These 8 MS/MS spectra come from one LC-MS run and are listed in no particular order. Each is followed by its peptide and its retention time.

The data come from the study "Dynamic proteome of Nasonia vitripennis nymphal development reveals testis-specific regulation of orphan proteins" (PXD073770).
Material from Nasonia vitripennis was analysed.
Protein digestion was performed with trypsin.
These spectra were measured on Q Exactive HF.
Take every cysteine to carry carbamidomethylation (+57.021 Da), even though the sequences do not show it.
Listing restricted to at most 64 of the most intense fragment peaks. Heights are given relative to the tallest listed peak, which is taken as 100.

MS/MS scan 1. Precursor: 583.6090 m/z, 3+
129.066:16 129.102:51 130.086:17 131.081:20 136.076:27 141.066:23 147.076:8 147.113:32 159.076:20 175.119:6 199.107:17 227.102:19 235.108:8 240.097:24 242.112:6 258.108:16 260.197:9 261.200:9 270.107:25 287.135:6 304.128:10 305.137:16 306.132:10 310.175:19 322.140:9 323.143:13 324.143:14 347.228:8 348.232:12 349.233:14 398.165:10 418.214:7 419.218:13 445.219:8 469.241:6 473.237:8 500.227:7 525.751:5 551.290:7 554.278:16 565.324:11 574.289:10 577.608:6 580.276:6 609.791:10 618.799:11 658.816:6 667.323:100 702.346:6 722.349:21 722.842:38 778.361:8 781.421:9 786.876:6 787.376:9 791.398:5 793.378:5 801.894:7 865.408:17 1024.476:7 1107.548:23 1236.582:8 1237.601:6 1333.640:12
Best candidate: GTEQPEGGKYQTYYK (99%)
Assigned peaks:
129.066:16[?] 129.102:51[y1-H2O] 130.086:17[y1-NH3] 131.081:20[a2] 136.076:27[Y immonium] 141.066:23[b2-H2O] 147.076:8[y2-NH3 2+] 147.113:32[y1] 159.076:20[b2] 175.119:6[?] 199.107:17[internal PE-CO] 227.102:19[internal PE] 235.108:8[?] 240.097:24[internal EQ-H2O] 242.112:6[?] 258.108:16[internal EQ] 260.197:9[?] 261.200:9[?] 270.107:25[b3-H2O] 287.135:6[?] 304.128:10[?] 305.137:16[?] 306.132:10[?] 310.175:19[y2] 322.140:9[?] 323.143:13[?] 324.143:14[?] 347.228:8[?] 348.232:12[?] 349.233:14[?] 398.165:10[b4-H2O] 418.214:7[?] 419.218:13[?] 445.219:8[?] 469.241:6[internal PEGGK] 473.237:8[y3] 500.227:7[?] 525.751:5[?] 551.290:7[?] 554.278:16[y9 2+] 565.324:11[?] 574.289:10[y4] 577.608:6[p-H2O 3+] 580.276:6[?] 609.791:10[y10-H2O 2+] 618.799:11[y10 2+] 658.816:6[y11-NH3 2+] 667.323:100[y11 2+] 702.346:6[y5] 722.349:21[y12-H2O 2+] 722.842:38[y12-NH3 2+] 778.361:8[?] 781.421:9[?] 786.876:6[y13-H2O 2+] 787.376:9[y13-H2O 2+ 13C] 791.398:5[?] 793.378:5[?] 801.894:7[?] 865.408:17[y6] 1024.476:7[?] 1107.548:23[y9] 1236.582:8[y10] 1237.601:6[?] 1333.640:12[y11]
Retention time: 26.3 min

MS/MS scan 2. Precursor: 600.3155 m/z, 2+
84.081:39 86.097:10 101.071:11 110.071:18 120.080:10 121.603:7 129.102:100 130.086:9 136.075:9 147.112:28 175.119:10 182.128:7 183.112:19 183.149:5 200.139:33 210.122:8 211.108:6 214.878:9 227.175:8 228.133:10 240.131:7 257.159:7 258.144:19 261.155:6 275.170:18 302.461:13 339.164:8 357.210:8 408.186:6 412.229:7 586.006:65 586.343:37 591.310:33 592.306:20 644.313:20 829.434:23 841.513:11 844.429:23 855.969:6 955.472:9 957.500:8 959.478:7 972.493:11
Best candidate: QVQSLTMHQK (99%)
Assigned peaks:
84.081:39[K-NH3 immonium] 86.097:10[L/I immonium] 101.071:11[a1] 110.071:18[H immonium] 120.080:10[?] 121.603:7[?] 129.102:100[y1-H2O] 130.086:9[y1-NH3] 136.075:9[?] 147.112:28[y1] 175.119:10[?] 182.128:7[?] 183.112:19[?] 183.149:5[?] 200.139:33[a2] 210.122:8[b2-H2O] 211.108:6[b2-NH3] 214.878:9[?] 227.175:8[?] 228.133:10[b2] 240.131:7[?] 257.159:7[y2-H2O] 258.144:19[y2-NH3] 261.155:6[?] 275.170:18[y2] 302.461:13[?] 339.164:8[b3-NH3] 357.210:8[?] 408.186:6[?] 412.229:7[y3] 586.006:65[?] 586.343:37[?] 591.310:33[p-H2O 2+] 592.306:20[?] 644.313:20[y5] 829.434:23[?] 841.513:11[?] 844.429:23[y7] 855.969:6[?] 955.472:9[y8-NH3] 957.500:8[?] 959.478:7[?] 972.493:11[y8]
Retention time: 17.2 min

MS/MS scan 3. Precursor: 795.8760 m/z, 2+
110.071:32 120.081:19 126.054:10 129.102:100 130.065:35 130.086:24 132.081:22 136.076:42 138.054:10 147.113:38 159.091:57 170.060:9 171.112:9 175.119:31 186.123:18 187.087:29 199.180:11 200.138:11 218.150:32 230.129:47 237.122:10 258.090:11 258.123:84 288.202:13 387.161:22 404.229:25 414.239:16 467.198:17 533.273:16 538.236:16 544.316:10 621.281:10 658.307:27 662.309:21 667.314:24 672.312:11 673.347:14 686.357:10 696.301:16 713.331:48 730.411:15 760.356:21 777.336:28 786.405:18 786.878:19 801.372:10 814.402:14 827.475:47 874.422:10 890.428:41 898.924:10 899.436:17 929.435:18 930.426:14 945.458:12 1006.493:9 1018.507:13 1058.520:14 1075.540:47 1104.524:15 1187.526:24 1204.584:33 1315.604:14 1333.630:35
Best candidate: AWEEGKIDEEWAK (99%)
Assigned peaks:
110.071:32[?] 120.081:19[?] 126.054:10[?] 129.102:100[y1-H2O] 130.065:35[?] 130.086:24[y1-NH3] 132.081:22[?] 136.076:42[?] 138.054:10[?] 147.113:38[y1] 159.091:57[W immonium] 170.060:9[?] 171.112:9[?] 175.119:31[?] 186.123:18[internal GK] 187.087:29[?] 199.180:11[?] 200.138:11[y2-H2O] 218.150:32[y2] 230.129:47[a2] 237.122:10[?] 258.090:11[?] 258.123:84[b2] 288.202:13[?] 387.161:22[b3] 404.229:25[y3] 414.239:16[?] 467.198:17[?] 533.273:16[y4] 538.236:16[?] 544.316:10[?] 621.281:10[?] 658.307:27[y11-H2O 2+] 662.309:21[y5] 667.314:24[y11 2+] 672.312:11[?] 673.347:14[?] 686.357:10[?] 696.301:16[?] 713.331:48[?] 730.411:15[?] 760.356:21[y12 2+] 777.336:28[y6] 786.405:18[?] 786.878:19[p-H2O 2+] 801.372:10[?] 814.402:14[b7] 827.475:47[?] 874.422:10[?] 890.428:41[y7] 898.924:10[?] 899.436:17[?] 929.435:18[b8] 930.426:14[?] 945.458:12[?] 1006.493:9[?] 1018.507:13[y8] 1058.520:14[y9-NH3] 1075.540:47[y9] 1104.524:15[?] 1187.526:24[b10] 1204.584:33[y10] 1315.604:14[y11-H2O] 1333.630:35[y11]
Retention time: 50.1 min

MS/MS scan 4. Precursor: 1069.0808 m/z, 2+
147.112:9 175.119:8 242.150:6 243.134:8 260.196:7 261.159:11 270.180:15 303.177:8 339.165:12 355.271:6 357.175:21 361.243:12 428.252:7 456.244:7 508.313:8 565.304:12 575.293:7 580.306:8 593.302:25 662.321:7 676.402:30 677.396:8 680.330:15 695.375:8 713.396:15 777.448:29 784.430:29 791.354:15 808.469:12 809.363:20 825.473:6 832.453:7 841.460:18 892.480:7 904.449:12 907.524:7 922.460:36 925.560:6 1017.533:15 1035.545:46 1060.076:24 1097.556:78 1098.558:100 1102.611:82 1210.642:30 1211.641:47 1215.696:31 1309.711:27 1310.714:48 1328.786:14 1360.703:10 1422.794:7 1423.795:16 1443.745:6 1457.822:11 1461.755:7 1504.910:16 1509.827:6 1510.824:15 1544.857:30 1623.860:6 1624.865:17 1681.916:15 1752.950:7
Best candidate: ELNVHSEILPLDTPAFTLK (99%)
Assigned peaks:
147.112:9[y1] 175.119:8[?] 242.150:6[?] 243.134:8[b2] 260.196:7[y2] 261.159:11[?] 270.180:15[?] 303.177:8[?] 339.165:12[b3-H2O] 355.271:6[?] 357.175:21[b3] 361.243:12[y3] 428.252:7[a4] 456.244:7[b4] 508.313:8[y4] 565.304:12[a5] 575.293:7[b5-H2O] 580.306:8[?] 593.302:25[b5] 662.321:7[b6-H2O] 676.402:30[y6] 677.396:8[?] 680.330:15[b6] 695.375:8[?] 713.396:15[?] 777.448:29[y7] 784.430:29[?] 791.354:15[?] 808.469:12[?] 809.363:20[?] 825.473:6[?] 832.453:7[y15-H2O 2+] 841.460:18[y15 2+] 892.480:7[y8] 904.449:12[b8-H2O] 907.524:7[?] 922.460:36[b8] 925.560:6[?] 1017.533:15[b9-H2O] 1035.545:46[b9] 1060.076:24[p-H2O 2+] 1097.556:78[?] 1098.558:100[?] 1102.611:82[y10] 1210.642:30[?] 1211.641:47[?] 1215.696:31[y11] 1309.711:27[?] 1310.714:48[?] 1328.786:14[y12] 1360.703:10[b12] 1422.794:7[?] 1423.795:16[?] 1443.745:6[b13-H2O] 1457.822:11[y13] 1461.755:7[b13] 1504.910:16[?] 1509.827:6[?] 1510.824:15[?] 1544.857:30[y14] 1623.860:6[?] 1624.865:17[?] 1681.916:15[y15] 1752.950:7[?]
Apparently also in the isolation window: VGLIQNSIVLPTDAPIAEQR, 2+, precursor 1067.60. Ions: 175.119 y1, 270.180 b3, 303.177 y2, 713.396 y6, 784.430 y7, 1097.556 y10, 1210.642 y11, 1309.711 y12, 1422.794 y13, 1509.827 y14, 1623.860 y15
Retention time: 80.7 min

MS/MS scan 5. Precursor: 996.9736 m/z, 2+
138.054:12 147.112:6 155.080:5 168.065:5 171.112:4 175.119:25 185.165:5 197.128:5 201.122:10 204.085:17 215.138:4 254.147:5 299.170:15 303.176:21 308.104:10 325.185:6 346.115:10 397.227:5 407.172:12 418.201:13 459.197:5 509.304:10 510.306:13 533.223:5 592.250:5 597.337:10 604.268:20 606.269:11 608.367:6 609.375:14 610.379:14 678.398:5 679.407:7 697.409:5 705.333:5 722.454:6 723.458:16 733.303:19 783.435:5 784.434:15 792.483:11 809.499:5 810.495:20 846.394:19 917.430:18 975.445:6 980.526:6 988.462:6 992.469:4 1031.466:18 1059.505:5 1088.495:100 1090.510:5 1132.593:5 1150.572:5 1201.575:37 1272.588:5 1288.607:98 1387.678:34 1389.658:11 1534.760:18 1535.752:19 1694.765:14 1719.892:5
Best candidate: IGQCFVSLGNALEADDAGR (99%)
Assigned peaks:
138.054:12[?] 147.112:6[?] 155.080:5[?] 168.065:5[?] 171.112:4[b2] 175.119:25[y1] 185.165:5[?] 197.128:5[?] 201.122:10[internal SL] 204.085:17[?] 215.138:4[?] 254.147:5[?] 299.170:15[b3] 303.176:21[y3] 308.104:10[internal CF] 325.185:6[?] 346.115:10[internal GQC] 397.227:5[?] 407.172:12[internal CFV] 418.201:13[y4] 459.197:5[b4] 509.304:10[?] 510.306:13[?] 533.223:5[y5] 592.250:5[?] 597.337:10[?] 604.268:20[y6] 606.269:11[b5] 608.367:6[?] 609.375:14[?] 610.379:14[?] 678.398:5[?] 679.407:7[?] 697.409:5[?] 705.333:5[b6] 722.454:6[?] 723.458:16[?] 733.303:19[y7] 783.435:5[?] 784.434:15[?] 792.483:11[?] 809.499:5[?] 810.495:20[?] 846.394:19[y8] 917.430:18[y9] 975.445:6[?] 980.526:6[?] 988.462:6[p-NH3 2+] 992.469:4[?] 1031.466:18[y10] 1059.505:5[b10-NH3] 1088.495:100[y11] 1090.510:5[?] 1132.593:5[?] 1150.572:5[?] 1201.575:37[y12] 1272.588:5[?] 1288.607:98[y13] 1387.678:34[y14] 1389.658:11[b13] 1534.760:18[y15] 1535.752:19[y15 13C] 1694.765:14[y16] 1719.892:5[?]
Retention time: 77.3 min

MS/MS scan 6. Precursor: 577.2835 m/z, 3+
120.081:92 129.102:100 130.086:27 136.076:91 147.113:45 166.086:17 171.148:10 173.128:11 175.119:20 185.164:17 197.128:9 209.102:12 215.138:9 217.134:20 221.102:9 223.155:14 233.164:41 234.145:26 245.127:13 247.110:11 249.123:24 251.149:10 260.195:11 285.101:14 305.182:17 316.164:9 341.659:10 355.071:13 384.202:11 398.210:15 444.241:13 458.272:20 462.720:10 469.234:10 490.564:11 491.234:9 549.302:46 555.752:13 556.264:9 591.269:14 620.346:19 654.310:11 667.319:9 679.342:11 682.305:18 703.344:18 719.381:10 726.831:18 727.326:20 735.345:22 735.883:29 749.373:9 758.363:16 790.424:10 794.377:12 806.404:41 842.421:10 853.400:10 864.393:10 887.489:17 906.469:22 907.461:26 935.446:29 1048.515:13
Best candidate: LFHM[Oxidation]HLEGEAPFASK (99%)
Assigned peaks:
120.081:92[F immonium] 129.102:100[y1-H2O] 130.086:27[y1-NH3] 136.076:91[?] 147.113:45[y1] 166.086:17[?] 171.148:10[?] 173.128:11[?] 175.119:20[?] 185.164:17[?] 197.128:9[?] 209.102:12[?] 215.138:9[?] 217.134:20[internal PF-CO] 221.102:9[?] 223.155:14[internal HL-CO] 233.164:41[a2] 234.145:26[y2] 245.127:13[internal PF] 247.110:11[?] 249.123:24[?] 251.149:10[internal HL] 260.195:11[?] 285.101:14[internal HM[Oxidation]] 305.182:17[y3] 316.164:9[internal APF] 341.659:10[b5 2+] 355.071:13[?] 384.202:11[?] 398.210:15[?] 444.241:13[?] 458.272:20[?] 462.720:10[b7 2+] 469.234:10[?] 490.564:11[y13 3+] 491.234:9[b8 2+] 549.302:46[y5] 555.752:13[b9 2+] 556.264:9[?] 591.269:14[b10 2+] 620.346:19[y6] 654.310:11[?] 667.319:9[?] 679.342:11[?] 682.305:18[b5] 703.344:18[y13-CH4SO 2+] 719.381:10[?] 726.831:18[y13-NH3 2+] 727.326:20[y13-NH3 2+ 13C] 735.345:22[y13 2+] 735.883:29[?] 749.373:9[?] 758.363:16[?] 790.424:10[?] 794.377:12[?] 806.404:41[y8] 842.421:10[?] 853.400:10[?] 864.393:10[?] 887.489:17[?] 906.469:22[?] 907.461:26[?] 935.446:29[y9] 1048.515:13[?]
Retention time: 40.9 min

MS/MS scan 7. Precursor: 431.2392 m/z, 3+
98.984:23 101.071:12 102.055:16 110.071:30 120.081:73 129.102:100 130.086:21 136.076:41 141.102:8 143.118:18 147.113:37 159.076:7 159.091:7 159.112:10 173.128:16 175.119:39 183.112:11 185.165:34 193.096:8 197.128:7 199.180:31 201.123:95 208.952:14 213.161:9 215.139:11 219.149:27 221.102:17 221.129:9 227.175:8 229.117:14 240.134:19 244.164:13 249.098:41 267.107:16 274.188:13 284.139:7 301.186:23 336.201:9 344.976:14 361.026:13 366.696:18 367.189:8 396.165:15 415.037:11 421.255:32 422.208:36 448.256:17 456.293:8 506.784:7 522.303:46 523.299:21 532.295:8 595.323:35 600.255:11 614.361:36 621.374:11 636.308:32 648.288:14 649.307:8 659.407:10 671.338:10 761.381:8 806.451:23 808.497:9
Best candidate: DLEKGQVTFVR (99%)
Assigned peaks:
98.984:23[?] 101.071:12[Q immonium] 102.055:16[E immonium] 110.071:30[?] 120.081:73[F immonium] 129.102:100[?] 130.086:21[?] 136.076:41[?] 141.102:8[?] 143.118:18[?] 147.113:37[?] 159.076:7[?] 159.091:7[?] 159.112:10[?] 173.128:16[?] 175.119:39[y1] 183.112:11[?] 185.165:34[?] 193.096:8[?] 197.128:7[?] 199.180:31[?] 201.123:95[a2] 208.952:14[?] 213.161:9[?] 215.139:11[?] 219.149:27[?] 221.102:17[?] 221.129:9[?] 227.175:8[?] 229.117:14[b2] 240.134:19[?] 244.164:13[?] 249.098:41[?] 267.107:16[?] 274.188:13[y2] 284.139:7[?] 301.186:23[?] 336.201:9[?] 344.976:14[?] 361.026:13[?] 366.696:18[?] 367.189:8[?] 396.165:15[?] 415.037:11[?] 421.255:32[y3] 422.208:36[?] 448.256:17[?] 456.293:8[?] 506.784:7[?] 522.303:46[y4] 523.299:21[y9-H2O 2+] 532.295:8[y9 2+] 595.323:35[?] 600.255:11[?] 614.361:36[?] 621.374:11[y5] 636.308:32[?] 648.288:14[?] 649.307:8[?] 659.407:10[?] 671.338:10[b6] 761.381:8[?] 806.451:23[y7] 808.497:9[?]
Retention time: 40.8 min

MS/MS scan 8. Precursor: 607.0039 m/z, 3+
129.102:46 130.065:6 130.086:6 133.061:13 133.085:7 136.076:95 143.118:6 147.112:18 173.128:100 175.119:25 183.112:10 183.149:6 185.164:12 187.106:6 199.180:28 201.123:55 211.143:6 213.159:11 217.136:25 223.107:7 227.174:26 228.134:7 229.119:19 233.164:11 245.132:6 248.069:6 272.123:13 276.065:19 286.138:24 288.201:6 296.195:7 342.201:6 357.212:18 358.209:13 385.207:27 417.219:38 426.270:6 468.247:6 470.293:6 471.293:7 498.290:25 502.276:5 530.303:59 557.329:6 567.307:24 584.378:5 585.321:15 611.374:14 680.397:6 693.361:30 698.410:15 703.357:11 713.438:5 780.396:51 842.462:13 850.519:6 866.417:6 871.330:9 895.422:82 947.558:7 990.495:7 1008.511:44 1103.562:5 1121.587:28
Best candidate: SIIGDVILLDSYINQR (99%)
Assigned peaks:
129.102:46[?] 130.065:6[?] 130.086:6[?] 133.061:13[?] 133.085:7[?] 136.076:95[Y immonium] 143.118:6[?] 147.112:18[?] 173.128:100[a2] 175.119:25[y1] 183.112:10[b2-H2O] 183.149:6[?] 185.164:12[internal VI-CO] 187.106:6[?] 199.180:28[internal II-CO] 201.123:55[b2] 211.143:6[?] 213.159:11[internal VI] 217.136:25[?] 223.107:7[?] 227.174:26[internal II] 228.134:7[internal IN] 229.119:19[internal LD] 233.164:11[?] 245.132:6[?] 248.069:6[?] 272.123:13[internal GDV] 276.065:19[?] 286.138:24[internal IGD] 288.201:6[?] 296.195:7[b3-H2O] 342.201:6[internal LLD] 357.212:18[?] 358.209:13[?] 385.207:27[internal IGDV] 417.219:38[y3] 426.270:6[?] 468.247:6[b5-H2O] 470.293:6[?] 471.293:7[?] 498.290:25[?] 502.276:5[?] 530.303:59[y4] 557.329:6[a6] 567.307:24[b6-H2O] 584.378:5[?] 585.321:15[b6] 611.374:14[?] 680.397:6[b7-H2O] 693.361:30[y5] 698.410:15[b7] 703.357:11[?] 713.438:5[?] 780.396:51[y6] 842.462:13[?] 850.519:6[?] 866.417:6[?] 871.330:9[?] 895.422:82[y7] 947.558:7[?] 990.495:7[y8-H2O] 1008.511:44[y8] 1103.562:5[?] 1121.587:28[y9]
Retention time: 89.5 min